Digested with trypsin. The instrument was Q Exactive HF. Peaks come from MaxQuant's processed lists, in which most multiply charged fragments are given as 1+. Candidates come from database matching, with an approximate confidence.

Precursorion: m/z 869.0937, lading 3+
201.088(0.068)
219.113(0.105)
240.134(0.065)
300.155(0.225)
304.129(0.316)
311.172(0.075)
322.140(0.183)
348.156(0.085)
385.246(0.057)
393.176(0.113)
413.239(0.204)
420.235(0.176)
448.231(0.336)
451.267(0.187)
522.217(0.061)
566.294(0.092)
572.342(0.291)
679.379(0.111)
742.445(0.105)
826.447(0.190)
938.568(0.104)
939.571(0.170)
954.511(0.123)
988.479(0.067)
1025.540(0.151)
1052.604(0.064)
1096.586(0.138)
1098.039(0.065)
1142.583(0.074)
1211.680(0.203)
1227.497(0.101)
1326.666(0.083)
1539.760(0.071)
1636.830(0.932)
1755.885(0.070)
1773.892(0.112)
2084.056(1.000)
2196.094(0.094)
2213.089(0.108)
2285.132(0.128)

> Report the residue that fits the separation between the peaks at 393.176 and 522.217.
gap=129.041; residue=glutamate (E); residue mass=129.043

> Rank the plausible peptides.
SSFAEPAAAHPAAATEAAQFLDYLR
ID confidence: 0.99

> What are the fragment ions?
201.088 is internal-AE, 219.113 is internal-FA, 240.134 is internal-PAA, 304.129 is b3-H2O, 311.172 is internal-PAAA, 322.140 is b3, 348.156 is internal-FAE, 393.176 is b4, 448.231 is internal-PAAAH, 451.267 is y3, 522.217 is b5, 566.294 is y4, 679.379 is y5, 826.447 is y6, 954.511 is y7, 1025.540 is y8, 1096.586 is y9, 1098.039 is y21-H2O^2, 1142.583 is y22^2, 1326.666 is y11, 1636.830 is y15, 1755.885 is y16-H2O, 1773.892 is y16, 2084.056 is y20, 2196.094 is y21-NH3, 2213.089 is y21